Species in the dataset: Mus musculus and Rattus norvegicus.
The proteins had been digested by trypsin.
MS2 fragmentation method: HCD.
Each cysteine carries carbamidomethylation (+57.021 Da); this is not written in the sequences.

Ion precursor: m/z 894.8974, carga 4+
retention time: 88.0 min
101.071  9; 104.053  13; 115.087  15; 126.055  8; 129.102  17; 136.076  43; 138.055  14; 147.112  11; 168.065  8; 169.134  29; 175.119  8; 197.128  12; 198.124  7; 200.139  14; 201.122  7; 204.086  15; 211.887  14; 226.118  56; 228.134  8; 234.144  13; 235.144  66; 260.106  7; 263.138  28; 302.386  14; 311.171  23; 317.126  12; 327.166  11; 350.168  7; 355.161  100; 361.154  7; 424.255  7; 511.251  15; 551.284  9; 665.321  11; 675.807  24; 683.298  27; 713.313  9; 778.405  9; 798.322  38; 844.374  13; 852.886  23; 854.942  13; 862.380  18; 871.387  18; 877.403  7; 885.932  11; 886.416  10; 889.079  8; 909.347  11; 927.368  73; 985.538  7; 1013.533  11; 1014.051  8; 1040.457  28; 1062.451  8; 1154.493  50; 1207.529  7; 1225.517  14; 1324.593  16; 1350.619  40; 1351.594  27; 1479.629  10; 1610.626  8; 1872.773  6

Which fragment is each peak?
{"101.071": "immonium Q", "104.053": "immonium M", "129.102": "y1-H2O+", "136.076": "immonium Y", "147.112": "y1+", "169.134": "int PV-CO", "197.128": "int PV", "198.124": "int PQ-CO", "200.139": "int NI-CO", "201.122": "int VT", "226.118": "int PQ", "228.134": "int NI", "234.144": "y2+", "235.144": "a2+", "260.106": "int MQ", "263.138": "b2+", "311.171": "int PVN", "317.126": "int MQG", "350.168": "b3+", "355.161": "int PQE", "361.154": "int TMQ", "424.255": "int PVNI", "511.251": "y4+", "551.284": "int PQEPV", "665.321": "int PQEPVN", "675.807": "y12++", "683.298": "y6+", "713.313": "b13++", "798.322": "y7+", "844.374": "y15-NH3++", "852.886": "y15++", "862.380": "b16-H2O++", "871.387": "b16++", "909.347": "y8-H2O+", "927.368": "y8+", "1040.457": "y9+", "1154.493": "y10+", "1225.517": "b11+", "1324.593": "b12+", "1350.619": "y12+", "1872.773": "b17+"}

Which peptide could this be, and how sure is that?
YVSSDGTEKEEVTMQGMPQEPVNIEDGDNYSK 0.99